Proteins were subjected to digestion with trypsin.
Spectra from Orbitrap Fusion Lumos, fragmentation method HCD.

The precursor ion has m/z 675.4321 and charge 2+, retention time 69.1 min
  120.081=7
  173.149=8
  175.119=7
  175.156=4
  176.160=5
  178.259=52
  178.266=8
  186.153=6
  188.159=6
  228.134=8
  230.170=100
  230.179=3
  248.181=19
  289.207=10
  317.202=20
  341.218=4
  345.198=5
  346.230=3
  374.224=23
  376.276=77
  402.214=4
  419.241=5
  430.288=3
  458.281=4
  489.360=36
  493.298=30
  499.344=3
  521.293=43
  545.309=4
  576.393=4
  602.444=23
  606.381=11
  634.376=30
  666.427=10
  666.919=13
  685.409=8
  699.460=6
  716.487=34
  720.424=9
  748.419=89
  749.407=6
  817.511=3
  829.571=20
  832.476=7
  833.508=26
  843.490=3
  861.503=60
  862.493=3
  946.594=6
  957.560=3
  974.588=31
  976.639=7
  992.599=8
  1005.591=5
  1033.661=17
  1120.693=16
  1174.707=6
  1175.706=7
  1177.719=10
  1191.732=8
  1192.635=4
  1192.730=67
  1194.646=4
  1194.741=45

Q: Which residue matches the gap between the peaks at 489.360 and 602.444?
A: The gap amounts to 113.084; the matching residue is leucine or isoleucine (L/I) at residue mass 113.084.

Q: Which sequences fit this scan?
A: [TMT6plex]-SGFLNLIK[TMT6plex], probability 0.99

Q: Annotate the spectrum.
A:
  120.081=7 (immonium F)
  173.149=8 (n/a)
  175.119=7 (n/a)
  175.156=4 (n/a)
  176.160=5 (n/a)
  178.259=52 (n/a)
  178.266=8 (n/a)
  186.153=6 (n/a)
  188.159=6 (n/a)
  228.134=8 (internal LN)
  230.170=100 (tag ion)
  230.179=3 (n/a)
  248.181=19 (n/a)
  289.207=10 (a1)
  317.202=20 (b1)
  341.218=4 (internal LNL)
  345.198=5 (n/a)
  346.230=3 (a2)
  374.224=23 (b2)
  376.276=77 (y1)
  402.214=4 (n/a)
  419.241=5 (n/a)
  430.288=3 (n/a)
  458.281=4 (n/a)
  489.360=36 (y2)
  493.298=30 (a3)
  499.344=3 (n/a)
  521.293=43 (b3)
  545.309=4 (n/a)
  576.393=4 (n/a)
  602.444=23 (y3)
  606.381=11 (a4)
  634.376=30 (b4)
  666.427=10 (parent-H2O++)
  666.919=13 (parent-NH3++)
  685.409=8 (n/a)
  699.460=6 (y4-NH3)
  716.487=34 (y4)
  720.424=9 (a5)
  748.419=89 (b5)
  749.407=6 (n/a)
  817.511=3 (n/a)
  829.571=20 (y5)
  832.476=7 (n/a)
  833.508=26 (a6)
  843.490=3 (b6-H2O)
  861.503=60 (b6)
  862.493=3 (n/a)
  946.594=6 (a7)
  957.560=3 (b7-NH3)
  974.588=31 (b7)
  976.639=7 (y6)
  992.599=8 (n/a)
  1005.591=5 (n/a)
  1033.661=17 (y7)
  1120.693=16 (n/a)
  1174.707=6 (n/a)
  1175.706=7 (n/a)
  1177.719=10 (n/a)
  1191.732=8 (n/a)
  1192.635=4 (n/a)
  1192.730=67 (n/a)
  1194.646=4 (n/a)
  1194.741=45 (n/a)

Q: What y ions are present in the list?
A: y1, y2, y3, y4, y5, y6 and y7.

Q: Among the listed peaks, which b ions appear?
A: b1, b2, b3, b4, b5, b6 and b7.